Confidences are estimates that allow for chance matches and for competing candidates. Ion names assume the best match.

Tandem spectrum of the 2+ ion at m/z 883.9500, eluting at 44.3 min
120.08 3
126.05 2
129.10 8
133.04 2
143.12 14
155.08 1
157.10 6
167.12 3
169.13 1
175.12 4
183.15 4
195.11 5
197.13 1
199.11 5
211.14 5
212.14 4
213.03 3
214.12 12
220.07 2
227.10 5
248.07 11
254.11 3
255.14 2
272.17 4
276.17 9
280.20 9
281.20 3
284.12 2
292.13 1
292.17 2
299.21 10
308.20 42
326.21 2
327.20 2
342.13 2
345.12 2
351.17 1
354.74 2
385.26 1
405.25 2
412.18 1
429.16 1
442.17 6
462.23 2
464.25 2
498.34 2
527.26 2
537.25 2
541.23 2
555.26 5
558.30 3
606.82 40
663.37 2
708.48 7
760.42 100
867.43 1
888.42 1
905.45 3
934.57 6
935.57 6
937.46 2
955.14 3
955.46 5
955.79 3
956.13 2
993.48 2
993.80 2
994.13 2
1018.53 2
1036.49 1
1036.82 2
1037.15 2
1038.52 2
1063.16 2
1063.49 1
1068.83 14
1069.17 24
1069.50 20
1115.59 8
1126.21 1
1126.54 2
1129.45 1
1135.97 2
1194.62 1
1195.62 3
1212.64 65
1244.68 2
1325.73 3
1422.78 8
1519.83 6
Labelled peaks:
- 133.04: C(cam) immonium
- 167.12: int(PP-CO)
- 175.12: y1
- 183.15: int(PL-CO)
- 195.11: int(PP)
- 211.14: int(PL)
- 220.07: a2
- 248.07: b2
- 276.17: y2
- 308.20: int(PPL)
- 345.12: b3
- 405.25: int(PPLP)
- 442.17: b4
- 462.23: y4
- 527.26: a5
- 537.25: b5-H2O
- 555.26: b5
- 558.30: y10 2+
- 606.82: y11 2+
- 663.37: y12 2+
- 760.42: y14 2+
- 888.42: y8-NH3
- 905.45: y8
- 1018.53: y9
- 1115.59: y10
- 1194.62: y11-H2O
- 1195.62: y11-NH3
- 1212.64: y11
- 1325.73: y12
- 1422.78: y13
- 1519.83: y14
Peptide call: SC(cam)PPLPPLGC(cam)LLGETR
Confidence: near certain
Molecular formula: C76H127N21O23S2
Calculated mass: 1765.8855 Da
Precursor mass error: -0.0 ppm
Explained intensity: 60%
Backbone bonds with an ion: 10 of 15
Protein match: Insulin-like growth factor-binding protein 7 (IGFBP7, Q16270)
Location: 39-54
Precursor neutral mass: 1765.885 Da
Residues the ladder does not order: S1-C2, G9-L12, G13-E14

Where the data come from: Species sampled: Homo sapiens. Experimental condition: material: urine; clinical group: healthy; extract: protein fraction (ultrafiltration retentate, digested); fraction: fraction 3-5; method: LC-MS/MS, Q Exactive. Frag. method: HCD.